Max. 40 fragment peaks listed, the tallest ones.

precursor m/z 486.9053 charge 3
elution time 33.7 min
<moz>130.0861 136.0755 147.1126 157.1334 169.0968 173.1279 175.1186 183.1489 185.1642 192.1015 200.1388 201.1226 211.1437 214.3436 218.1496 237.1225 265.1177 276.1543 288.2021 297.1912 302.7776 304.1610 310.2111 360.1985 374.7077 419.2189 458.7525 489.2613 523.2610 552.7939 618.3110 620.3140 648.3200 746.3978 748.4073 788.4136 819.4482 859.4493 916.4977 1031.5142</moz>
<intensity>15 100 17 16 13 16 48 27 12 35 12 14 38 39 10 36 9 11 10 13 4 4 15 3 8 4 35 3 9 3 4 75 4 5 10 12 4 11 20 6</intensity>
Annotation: Imm-Y 136.0755, internal PA 169.0968, y1 175.1186, internal AK 200.1388, a2 237.1225, b2 265.1177, internal PAK 297.1912, y3 360.1985, y6^2+ 374.7077, y8^2+ 458.7525, y4 523.2610, y5 620.3140, y11^2+ 648.3200, y6 748.4073, y7 819.4482, y8 916.4977
Ranking:
* YTYDPAKPYGQR	very strong
Formula: C67H95N17O20 | Monoisotopic mass: 1457.6939 Da | Backbone bonds with an ion: 9 of 11 | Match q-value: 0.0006 | Measured neutral mass: 1457.694 Da | Order not shown by the fragments: Y3-D4, G10-Q11

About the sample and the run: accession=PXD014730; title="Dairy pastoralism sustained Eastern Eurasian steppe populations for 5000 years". Protease used: trypsin. Instrument | Q Exactive.